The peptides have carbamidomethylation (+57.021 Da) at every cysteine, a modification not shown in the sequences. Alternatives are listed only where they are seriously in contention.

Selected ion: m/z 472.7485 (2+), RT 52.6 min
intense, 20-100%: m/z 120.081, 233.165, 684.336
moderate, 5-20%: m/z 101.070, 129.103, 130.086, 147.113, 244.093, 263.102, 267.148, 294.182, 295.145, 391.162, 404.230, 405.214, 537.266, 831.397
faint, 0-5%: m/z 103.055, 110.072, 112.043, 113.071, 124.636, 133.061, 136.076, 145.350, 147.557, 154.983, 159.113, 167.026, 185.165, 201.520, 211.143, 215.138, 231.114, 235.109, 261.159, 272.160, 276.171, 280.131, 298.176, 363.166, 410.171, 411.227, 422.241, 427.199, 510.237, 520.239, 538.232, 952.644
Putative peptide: IFFDQFK
Conf.: 0.99
Alternative assignments: n/a
PTMs: none; Molecular formula: C48H65N9O11; Calculated monoisotopic mass: 943.4804 Da; Precursor mass error: +2.2 ppm; Residues whose order the peaks leave open: none
Labelled peaks: {"120.081": "immonium F", "684.336": "y5+", "233.165": "a2+", "294.182": "y2+", "129.103": "y1-H2O+", "391.162": "internal-FDQ", "101.070": "immonium Q", "831.397": "y6+", "244.093": "internal-DQ", "405.214": "y3-NH3+", "147.113": "y1+", "537.266": "y4+", "295.145": "internal-FF", "130.086": "y1-NH3+", "404.230": "y3-H2O+", "267.148": "internal-FF-CO", "263.102": "internal-FD", "261.159": "b2+", "410.171": "internal-FFD", "422.241": "y3+", "538.232": "internal-FFDQ", "235.109": "internal-FD-CO", "276.171": "y2-H2O+", "520.239": "y4-NH3+"}

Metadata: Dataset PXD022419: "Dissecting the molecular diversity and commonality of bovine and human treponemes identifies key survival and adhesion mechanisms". For digestion, trypsin was used. The instrument in this experiment was Q Exactive.